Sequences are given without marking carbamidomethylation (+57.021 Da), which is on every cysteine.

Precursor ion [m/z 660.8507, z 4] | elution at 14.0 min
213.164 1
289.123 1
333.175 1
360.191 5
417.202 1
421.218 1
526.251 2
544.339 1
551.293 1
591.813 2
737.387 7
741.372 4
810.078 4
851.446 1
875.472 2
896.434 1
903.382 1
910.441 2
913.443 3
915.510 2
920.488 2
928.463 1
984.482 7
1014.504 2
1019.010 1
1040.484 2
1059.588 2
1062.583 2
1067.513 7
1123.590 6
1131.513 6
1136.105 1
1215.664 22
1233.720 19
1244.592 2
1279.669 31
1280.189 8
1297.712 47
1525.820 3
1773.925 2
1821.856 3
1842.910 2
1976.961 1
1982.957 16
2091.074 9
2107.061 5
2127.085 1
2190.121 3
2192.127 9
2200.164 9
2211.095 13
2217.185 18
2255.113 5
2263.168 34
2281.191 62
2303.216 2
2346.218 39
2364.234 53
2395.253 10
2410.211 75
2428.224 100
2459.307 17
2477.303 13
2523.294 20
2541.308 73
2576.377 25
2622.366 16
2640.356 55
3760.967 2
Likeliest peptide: VLM[+15.9949]ATNRPDTLDPALM[+15.9949]RPGRLDR [fairly confident]
Mods: oxidation on M3 and oxidation on M16 | Formula: C110H190N36O35S2 | Calculated mass: 2639.3636 Da | Precursor error: +3.8 ppm | Share of listed intensity explained: 70% | Backbone bonds with an ion: 7 of 22 | Protein: 26S proteasome regulatory subunit 7 (Psmc2, P46471) | Location: 317-339
Annotated peaks:
mz,ion
213.164,b2
360.191,b3
737.387,y19^3+
810.078,y21^3+
1014.504,b9
1233.720,y11-CH4SO
1279.669,b12-CH4SO
1297.712,y11
1525.820,y13
2091.074,y18-H2O
2192.127,y19-H2O
2217.185,y20-CH4SO
2263.168,y20-H2O
2281.191,y20
2364.234,y21-CH4SO
2410.211,y21-H2O
2428.224,y21
2477.303,y22-CH4SO
2523.294,y22-H2O
2541.308,y22
2640.356,precursor

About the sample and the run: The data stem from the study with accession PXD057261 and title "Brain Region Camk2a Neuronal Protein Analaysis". Origin (species): Mus musculus. Digestion enzyme: trypsin. The spectra were recorded on timsTOF Pro.